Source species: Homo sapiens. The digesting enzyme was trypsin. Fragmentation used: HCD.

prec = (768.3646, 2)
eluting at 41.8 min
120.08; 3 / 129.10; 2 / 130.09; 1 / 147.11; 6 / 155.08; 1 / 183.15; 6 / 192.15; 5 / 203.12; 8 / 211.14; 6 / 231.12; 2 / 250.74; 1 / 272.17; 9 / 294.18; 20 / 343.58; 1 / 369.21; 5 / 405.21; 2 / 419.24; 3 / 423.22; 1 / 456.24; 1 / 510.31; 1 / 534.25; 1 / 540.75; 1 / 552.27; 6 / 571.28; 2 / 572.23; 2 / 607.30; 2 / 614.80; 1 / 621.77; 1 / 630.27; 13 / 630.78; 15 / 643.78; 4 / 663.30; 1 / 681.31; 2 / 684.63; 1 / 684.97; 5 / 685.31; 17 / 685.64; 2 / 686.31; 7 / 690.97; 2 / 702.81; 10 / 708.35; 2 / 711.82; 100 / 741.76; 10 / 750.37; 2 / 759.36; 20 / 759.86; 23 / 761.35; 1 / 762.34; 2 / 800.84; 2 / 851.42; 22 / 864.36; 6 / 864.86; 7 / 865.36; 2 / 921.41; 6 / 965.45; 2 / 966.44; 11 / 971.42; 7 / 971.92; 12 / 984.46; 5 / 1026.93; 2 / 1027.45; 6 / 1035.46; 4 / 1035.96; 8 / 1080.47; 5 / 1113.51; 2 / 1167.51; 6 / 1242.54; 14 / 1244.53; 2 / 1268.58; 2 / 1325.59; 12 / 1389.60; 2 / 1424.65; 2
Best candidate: IPGTSNN[Deamidated]GLEEEFK
Est. probability: 0.95
Mods: deamidation on N7
Theoretical neutral mass: 1534.7151 Da
Error: -0.3 ppm
Explained intensity: 65%
Protein: Receptor-type tyrosine-protein phosphatase alpha (PTPRA, P18433)
Location: 525-538
Organism: Homo sapiens
Measured neutral mass: 1534.715 Da
Order not fixed by the main ion series: G8-L9
Identified fragments: 120.08 = immonium F; 129.10 = y1-18; 130.09 = y1-17; 147.11 = y1; 155.08 = internal PG; 183.15 = a2; 211.14 = b2; 294.18 = y2; 369.21 = b4; 405.21 = y3-18; 423.22 = y3; 456.24 = b5; 534.25 = y4-18; 540.75 = y9^2; 552.27 = y4; 572.23 = internal PGTSNN[Deamidated]; 663.30 = y12^2; 681.31 = y5; 685.31 = b7; 702.81 = y13-18^2; 711.82 = y13^2; 759.36 = prec-18^2; 759.86 = prec-17^2; 851.42 = y7; 966.44 = y8; 984.46 = b10; 1080.47 = y9; 1113.51 = b11; 1167.51 = y10; 1242.54 = b12; 1268.58 = y11; 1325.59 = y12; 1389.60 = b13